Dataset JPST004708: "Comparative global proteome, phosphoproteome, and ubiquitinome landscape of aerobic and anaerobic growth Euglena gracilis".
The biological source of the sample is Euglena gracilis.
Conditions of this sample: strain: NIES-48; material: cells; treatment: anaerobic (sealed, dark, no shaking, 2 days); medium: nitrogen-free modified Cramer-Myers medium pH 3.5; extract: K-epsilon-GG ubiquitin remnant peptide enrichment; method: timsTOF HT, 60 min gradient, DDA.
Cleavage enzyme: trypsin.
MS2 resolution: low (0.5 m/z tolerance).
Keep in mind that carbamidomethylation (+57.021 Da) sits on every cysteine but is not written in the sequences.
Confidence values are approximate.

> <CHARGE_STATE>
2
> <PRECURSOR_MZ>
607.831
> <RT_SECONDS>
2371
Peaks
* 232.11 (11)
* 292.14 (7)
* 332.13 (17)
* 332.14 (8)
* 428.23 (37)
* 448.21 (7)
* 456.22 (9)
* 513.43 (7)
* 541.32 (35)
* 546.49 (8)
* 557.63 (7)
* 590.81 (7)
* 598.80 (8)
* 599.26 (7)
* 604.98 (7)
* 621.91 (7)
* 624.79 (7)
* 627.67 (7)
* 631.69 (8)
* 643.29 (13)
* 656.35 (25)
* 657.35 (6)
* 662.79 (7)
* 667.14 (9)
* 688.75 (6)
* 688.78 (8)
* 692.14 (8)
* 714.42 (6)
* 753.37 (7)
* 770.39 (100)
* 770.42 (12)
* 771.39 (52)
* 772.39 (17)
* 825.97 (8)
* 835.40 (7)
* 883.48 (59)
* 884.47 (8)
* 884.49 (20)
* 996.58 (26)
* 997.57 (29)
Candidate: SMLINDLPVGR 99%
PTMs: none | Molecular formula: C52H91N15O16S | Share of listed intensity explained: 52%
Marked peaks:
- 232.11: y2
- 332.13: b3
- 428.23: y4
- 541.32: y5
- 598.80: precursor-H2O 2+
- 656.35: y6
- 753.37: y7-NH3
- 770.39: y7
- 883.48: y8
- 884.47: b8
- 996.58: y9